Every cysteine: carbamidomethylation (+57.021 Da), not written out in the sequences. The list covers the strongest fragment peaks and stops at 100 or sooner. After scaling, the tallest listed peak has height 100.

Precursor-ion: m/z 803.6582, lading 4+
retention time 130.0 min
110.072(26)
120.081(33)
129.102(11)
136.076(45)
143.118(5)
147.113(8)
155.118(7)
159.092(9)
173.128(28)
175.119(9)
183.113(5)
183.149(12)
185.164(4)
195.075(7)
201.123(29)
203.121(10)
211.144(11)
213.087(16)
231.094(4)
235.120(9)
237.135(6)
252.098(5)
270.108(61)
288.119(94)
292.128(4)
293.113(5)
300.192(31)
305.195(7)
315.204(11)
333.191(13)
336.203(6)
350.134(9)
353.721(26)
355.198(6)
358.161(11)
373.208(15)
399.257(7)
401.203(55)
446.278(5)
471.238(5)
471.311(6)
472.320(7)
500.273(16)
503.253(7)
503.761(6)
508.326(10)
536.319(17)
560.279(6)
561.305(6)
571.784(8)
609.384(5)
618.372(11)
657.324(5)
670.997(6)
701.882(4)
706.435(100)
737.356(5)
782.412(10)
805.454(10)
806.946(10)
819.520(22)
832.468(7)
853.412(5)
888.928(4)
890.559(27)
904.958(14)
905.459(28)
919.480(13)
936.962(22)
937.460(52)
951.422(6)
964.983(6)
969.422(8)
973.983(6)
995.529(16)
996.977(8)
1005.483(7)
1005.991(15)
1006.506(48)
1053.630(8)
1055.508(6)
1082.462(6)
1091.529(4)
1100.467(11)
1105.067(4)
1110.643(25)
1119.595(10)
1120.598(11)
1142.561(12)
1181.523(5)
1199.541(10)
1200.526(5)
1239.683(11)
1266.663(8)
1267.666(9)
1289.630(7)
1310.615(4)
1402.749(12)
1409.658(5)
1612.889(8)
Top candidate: [+27.9949]-TTGIVMDSGDGVTHTVPIYEGYALPHAILR (confidence 90%)
Molecular formula: C143H223N37O45S
Monoisotopic mass: 3210.6019 Da
Mass error: +0.5 ppm
Explained intensity: 51%
Cleavages seen: 14 of 29
Ions assigned: 706.435: y6, 288.119: b3, 270.108: b3-H2O, 401.203: b4, 136.076: immonium Y, 201.123: int(VT), 173.128: int(VT-CO), 890.559: y8, 110.072: immonium H, 353.721: y6^2, 1110.643: y10, 819.520: y7, 213.087: b2-H2O, 500.273: b5, 373.208: a4, 183.149: int(PI-CO), 1402.749: y12, 1239.683: y11, 211.144: int(PI), 806.946: y14^2, 350.134: int(YEG), 175.119: y1, 235.120: int(PH), 1612.889: y14, 305.195: y5^2, 472.320: y4, 503.253: int(PIYE), 293.113: int(YE), 609.384: y5, 183.113: int(VT-H2O), 231.094: b2, 292.128: int(GYA), 701.882: y12^2

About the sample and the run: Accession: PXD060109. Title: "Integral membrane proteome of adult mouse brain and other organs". The sample was sourced from Mus musculus. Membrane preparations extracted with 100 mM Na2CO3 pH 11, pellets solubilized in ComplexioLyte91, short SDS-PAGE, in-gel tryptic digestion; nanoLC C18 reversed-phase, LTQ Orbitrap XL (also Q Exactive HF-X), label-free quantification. Sample details: genotype: wild type; material: kidney; extract: integral membrane fraction (carbonate-extracted); time: adult. Cleaved with trypsin.